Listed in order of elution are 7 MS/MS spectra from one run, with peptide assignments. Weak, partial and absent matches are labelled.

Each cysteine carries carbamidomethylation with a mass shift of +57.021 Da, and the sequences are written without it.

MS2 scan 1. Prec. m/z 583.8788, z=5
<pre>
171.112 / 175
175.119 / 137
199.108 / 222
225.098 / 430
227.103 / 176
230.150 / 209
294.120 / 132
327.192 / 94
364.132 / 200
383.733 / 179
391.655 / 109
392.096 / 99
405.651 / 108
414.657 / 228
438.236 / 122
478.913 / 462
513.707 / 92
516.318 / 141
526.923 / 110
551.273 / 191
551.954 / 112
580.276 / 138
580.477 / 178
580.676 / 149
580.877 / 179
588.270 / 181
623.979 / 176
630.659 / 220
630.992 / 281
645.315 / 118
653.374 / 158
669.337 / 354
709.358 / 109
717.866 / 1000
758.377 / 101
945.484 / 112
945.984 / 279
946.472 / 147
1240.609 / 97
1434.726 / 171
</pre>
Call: SHS(+79.97)PTHTPTPETKPPTEDELHQQIK - 90%
Elemental formula: C122H192N35O46P
Bonds covered: 11 of 24
Organism: Mus musculus
Peak assignments:
516.318,y4
653.374,y5
327.192,y5^2
383.733,y6^2
1240.609,y10
669.337,y11^2
1434.726,y12
717.866,y12^2
478.913,y12^3
945.484,y16^2
630.659,y16^3
225.098,b2
392.096,b3
364.132,b6^2
414.657,b7^2
513.707,b9^2
709.358,y12-17^2
294.120,b3-98
405.651,b7-18^2
580.276,precursor-18^5
580.477,precursor-17^5
171.112,int PT-28
199.108,int PT
227.103,int PE
230.150,int TK
580.676,precursor-17^5 isotope
580.877,precursor-17^5 2nd isotope
630.992,y16^3 isotope

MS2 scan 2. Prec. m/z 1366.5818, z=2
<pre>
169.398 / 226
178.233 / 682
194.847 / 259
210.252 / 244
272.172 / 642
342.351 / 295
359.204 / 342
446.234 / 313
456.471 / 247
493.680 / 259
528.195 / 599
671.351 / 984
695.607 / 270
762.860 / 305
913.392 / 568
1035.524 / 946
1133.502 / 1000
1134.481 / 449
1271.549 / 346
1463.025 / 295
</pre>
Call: QAEDTISNASSQLSS(+79.97)PPTS(+79.97)PQSSPR - 40%; alternatively QAEDTISNASSQLS(+79.97)SPPTS(+79.97)PQSSPR - 5%; alternatively QAEDTISNASS(+79.97)QLSSPPTS(+79.97)PQSSPR - 5%
Peak assignments under the best match:
272.172,y2
359.204,y3
446.234,y4
671.351,y6
1133.502,y10
1035.524,y10-98
528.195,b5-17
913.392,b9-17

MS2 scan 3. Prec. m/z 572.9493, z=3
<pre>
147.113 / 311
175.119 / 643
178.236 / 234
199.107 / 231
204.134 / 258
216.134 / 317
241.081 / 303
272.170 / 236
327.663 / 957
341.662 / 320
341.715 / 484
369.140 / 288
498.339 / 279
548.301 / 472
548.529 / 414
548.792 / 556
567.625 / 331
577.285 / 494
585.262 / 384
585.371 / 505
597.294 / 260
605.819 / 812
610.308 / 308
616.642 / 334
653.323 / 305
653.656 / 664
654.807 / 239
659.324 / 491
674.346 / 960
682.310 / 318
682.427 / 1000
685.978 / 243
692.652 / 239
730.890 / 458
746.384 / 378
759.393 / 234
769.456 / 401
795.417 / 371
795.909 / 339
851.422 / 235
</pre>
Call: KGSDGAS(+79.97)PPASPSIIPR - 90%; alternatively KGS(+79.97)DGASPPASPSIIPR - 10%
Elemental formula: C70H118N21O27P
Bonds covered: 6 of 16
Organism: Mus musculus
Peak assignments under the best match:
175.119,y1
272.170,y2
498.339,y4
585.371,y5
682.427,y6
341.715,y6^2
769.456,y7
585.262,b7-98
682.310,b8-98
341.662,b8-98^2
674.346,b15-98^2

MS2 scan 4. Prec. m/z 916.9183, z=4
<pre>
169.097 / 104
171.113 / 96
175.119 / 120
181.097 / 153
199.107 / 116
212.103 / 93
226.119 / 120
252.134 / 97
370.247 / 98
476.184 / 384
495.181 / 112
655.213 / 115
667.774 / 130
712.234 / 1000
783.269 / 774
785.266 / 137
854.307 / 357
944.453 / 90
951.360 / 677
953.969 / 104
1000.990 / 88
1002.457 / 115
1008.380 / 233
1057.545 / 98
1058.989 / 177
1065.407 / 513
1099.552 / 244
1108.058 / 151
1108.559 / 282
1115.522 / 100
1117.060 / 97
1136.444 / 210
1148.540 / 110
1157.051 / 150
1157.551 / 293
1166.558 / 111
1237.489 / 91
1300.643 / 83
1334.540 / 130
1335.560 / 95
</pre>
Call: KLQLGTS(+79.97)QEGQGQTGSHGELLTPTAGGPAAGCCCR - 30%; alternatively KLQLGTSQEGQGQTGS(+79.97)HGELLTPTAGGPAAGCCCR - 25%; alternatively KLQLGT(+79.97)SQEGQGQTGSHGELLTPTAGGPAAGCCCR - 20%; alternatively KLQLGTSQEGQGQT(+79.97)GSHGELLTPTAGGPAAGCCCR - 15%
Organism: Mus musculus
Peak assignments under the best match:
175.119,y1
495.181,y3
655.213,y4
712.234,y5
783.269,y6
854.307,y7
951.360,y8
476.184,y8^2
1008.380,y9
1065.407,y10
1136.444,y11
1237.489,y12
1334.540,y13
667.774,y13^2
370.247,b3
1002.457,b19^2
1058.989,b20^2
1115.522,b21^2
1117.060,b22-98^2
1157.051,b22-18^2
1157.551,b22-17^2
169.097,int PA
171.113,int LG
181.097,int TP-18
199.107,int TP
212.103,int GGP
226.119,int GPA

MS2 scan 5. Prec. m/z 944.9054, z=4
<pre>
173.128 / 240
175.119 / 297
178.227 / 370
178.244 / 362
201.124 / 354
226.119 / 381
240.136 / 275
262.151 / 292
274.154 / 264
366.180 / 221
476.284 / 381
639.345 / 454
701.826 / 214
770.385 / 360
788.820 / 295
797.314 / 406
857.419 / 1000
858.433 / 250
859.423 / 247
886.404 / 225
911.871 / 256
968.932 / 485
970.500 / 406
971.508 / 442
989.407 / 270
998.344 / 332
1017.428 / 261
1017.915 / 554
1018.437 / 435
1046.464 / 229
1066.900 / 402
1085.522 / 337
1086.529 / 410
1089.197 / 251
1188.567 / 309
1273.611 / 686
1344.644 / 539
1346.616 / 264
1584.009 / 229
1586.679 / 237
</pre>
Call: SSSRGSS(+79.97)EAS(+79.97)PSRDASPGGPGGPGFASTDISMYTLSR - 10%; alternatively SSSRGS(+79.97)SEAS(+79.97)PSRDASPGGPGGPGFASTDISMYTLSR - 10%; alternatively S(+79.97)SSRGSSEAS(+79.97)PSRDASPGGPGGPGFASTDISMYTLSR - 10%; alternatively SSS(+79.97)RGSSEAS(+79.97)PSRDASPGGPGGPGFASTDISMYTLSR - 10%
Peak assignments under the best match:
175.119,y1
262.151,y2
476.284,y4
639.345,y5
770.385,y6
857.419,y7
970.500,y8
1085.522,y9
1273.611,y11
1344.644,y12
998.344,b10-98
911.871,b19-98^2
1017.428,b22-98^2
366.180,int PGGPG
971.508,y8 isotope
1086.529,y9 isotope

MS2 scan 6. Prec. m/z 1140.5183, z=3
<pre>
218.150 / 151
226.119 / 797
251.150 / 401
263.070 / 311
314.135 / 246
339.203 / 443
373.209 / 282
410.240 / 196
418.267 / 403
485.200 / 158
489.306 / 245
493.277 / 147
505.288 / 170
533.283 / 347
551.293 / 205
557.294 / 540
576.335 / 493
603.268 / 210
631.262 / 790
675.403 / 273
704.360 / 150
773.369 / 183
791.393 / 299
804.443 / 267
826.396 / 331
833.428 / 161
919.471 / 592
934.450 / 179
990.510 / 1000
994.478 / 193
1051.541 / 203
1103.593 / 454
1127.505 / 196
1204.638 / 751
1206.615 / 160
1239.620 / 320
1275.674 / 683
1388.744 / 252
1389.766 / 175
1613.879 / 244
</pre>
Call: HLSNVSSTGS(+79.97)IDM(+15.99)VDS(+79.97)PQLATLADEVSASLAK - 45%; alternatively HLS(+79.97)NVSSTGSIDM(+15.99)VDS(+79.97)PQLATLADEVSASLAK - 15%; alternatively HLSNVSS(+79.97)TGSIDM(+15.99)VDS(+79.97)PQLATLADEVSASLAK - 5%; alternatively HLSNVS(+79.97)STGSIDM(+15.99)VDS(+79.97)PQLATLADEVSASLAK - 5%
Peak assignments under the best match:
218.150,y2
418.267,y4
489.306,y5
576.335,y6
675.403,y7
804.443,y8
919.471,y9
990.510,y10
1103.593,y11
1204.638,y12
1275.674,y13
1613.879,y16
251.150,b2
551.293,b5
826.396,b8
533.283,b5-18
631.262,b12-17^2
226.119,int PQ
263.070,int DM(+15.99)
339.203,int PQL
410.240,int PQLA

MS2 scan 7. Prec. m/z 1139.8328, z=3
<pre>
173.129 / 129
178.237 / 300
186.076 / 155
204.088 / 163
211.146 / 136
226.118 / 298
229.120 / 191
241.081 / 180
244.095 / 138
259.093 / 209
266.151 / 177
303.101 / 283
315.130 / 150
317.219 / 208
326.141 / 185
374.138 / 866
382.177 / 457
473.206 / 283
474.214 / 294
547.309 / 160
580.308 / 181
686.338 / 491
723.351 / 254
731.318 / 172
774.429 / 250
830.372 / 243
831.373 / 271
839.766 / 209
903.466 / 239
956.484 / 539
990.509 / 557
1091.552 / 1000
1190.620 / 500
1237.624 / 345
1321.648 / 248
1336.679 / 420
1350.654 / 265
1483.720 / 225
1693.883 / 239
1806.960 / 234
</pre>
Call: YAFMPLIDDS(+79.97)DDEVEEFMVTSENLTEGIK - 90%
Elemental formula: C146H222N31O57PS2
Bonds covered: 10 of 28
Organism: Mus musculus
Peak assignments:
317.219,y3
547.309,y5
774.429,y7
903.466,y8
990.509,y9
1091.552,y10
1190.620,y11
1321.648,y12
382.177,b3
723.351,b6

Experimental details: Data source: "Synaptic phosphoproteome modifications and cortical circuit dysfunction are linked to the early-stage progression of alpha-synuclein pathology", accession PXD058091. Derived from Mus musculus. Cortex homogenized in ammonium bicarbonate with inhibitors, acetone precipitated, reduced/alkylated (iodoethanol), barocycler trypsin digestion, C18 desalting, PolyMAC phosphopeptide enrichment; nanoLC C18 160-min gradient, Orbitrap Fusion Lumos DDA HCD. The enzyme used for digestion was trypsin. Recorded with HCD fragmentation (instrument: Orbitrap Fusion Lumos).